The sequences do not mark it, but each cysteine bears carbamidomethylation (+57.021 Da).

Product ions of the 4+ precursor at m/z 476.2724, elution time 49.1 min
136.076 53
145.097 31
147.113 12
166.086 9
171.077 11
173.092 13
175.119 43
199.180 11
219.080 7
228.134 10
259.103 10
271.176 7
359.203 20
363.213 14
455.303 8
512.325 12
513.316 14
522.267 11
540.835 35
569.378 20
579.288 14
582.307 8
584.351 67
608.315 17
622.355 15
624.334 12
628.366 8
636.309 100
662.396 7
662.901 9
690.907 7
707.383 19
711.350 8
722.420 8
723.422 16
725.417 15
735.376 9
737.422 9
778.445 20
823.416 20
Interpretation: RTTYGGVSGNAIRPIALR
Est. probability: 0.99
Not ruled out: none found
Formula: C82H140N28O24 | Precursor mass error: +0.5 ppm | Share of listed intensity explained: 63% | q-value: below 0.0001 | Taxon: Dicentrarchus labrax | Precursor neutral mass: 1901.060 Da
Fragment matches: 175.119 (y1) | 569.378 (y5) | 455.303 (y8++) | 512.325 (y9++) | 540.835 (y10++) | 584.351 (y11++) | 662.396 (y13++) | 690.907 (y14++) | 359.203 (b3) | 522.267 (b4) | 579.288 (b5) | 636.309 (b6) | 735.376 (b7) | 271.176 (y2-NH3) | 608.315 (a6) | 707.383 (a7) | 259.103 (SGN internal) | 136.076 (imm. Y) | 662.901 (y13++ 13C)

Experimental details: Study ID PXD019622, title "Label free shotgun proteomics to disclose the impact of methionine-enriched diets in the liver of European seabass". Sample species: Dicentrarchus labrax. Sample details: material: liver; time: 85 days of feeding. The proteins were cleaved with trypsin. Measurements were performed with Q Exactive as the instrument.